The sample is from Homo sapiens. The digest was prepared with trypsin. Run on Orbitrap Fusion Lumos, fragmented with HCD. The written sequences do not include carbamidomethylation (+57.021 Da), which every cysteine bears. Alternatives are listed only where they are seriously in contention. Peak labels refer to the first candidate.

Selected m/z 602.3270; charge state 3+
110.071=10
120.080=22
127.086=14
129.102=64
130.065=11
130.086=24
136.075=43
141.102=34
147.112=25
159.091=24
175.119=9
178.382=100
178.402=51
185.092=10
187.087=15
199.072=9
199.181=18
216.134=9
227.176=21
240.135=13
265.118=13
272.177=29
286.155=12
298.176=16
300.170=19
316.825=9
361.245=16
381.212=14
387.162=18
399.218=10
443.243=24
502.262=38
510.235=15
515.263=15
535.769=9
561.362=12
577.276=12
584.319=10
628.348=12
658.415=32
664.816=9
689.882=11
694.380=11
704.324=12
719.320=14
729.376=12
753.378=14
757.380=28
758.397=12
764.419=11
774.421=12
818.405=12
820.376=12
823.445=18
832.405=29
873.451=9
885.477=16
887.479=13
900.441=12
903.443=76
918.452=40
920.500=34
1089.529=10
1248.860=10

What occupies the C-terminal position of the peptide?
The residue is lysine (K).

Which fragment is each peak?
| m/z | ion |
|---|---|
| 129.102 | y1-H2O |
| 130.086 | y1-NH3 |
| 147.112 | y1 |
| 387.162 | b3 |
| 443.243 | b7^2 |
| 510.235 | y4 |
| 515.263 | b4 |
| 628.348 | b5 |
| 689.882 | b12-H2O^2 |
| 757.380 | b6 |
| 764.419 | b13^2 |
| 823.445 | y7 |
| 885.477 | b7 |
| 920.500 | y8 |

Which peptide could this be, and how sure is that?
1) RDDKIEKPSLLTMMK	high, 99%

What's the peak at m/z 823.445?
m/z 823.445 is identified as y7, representing the last 7 residues (SLLTMMK), charge 1+.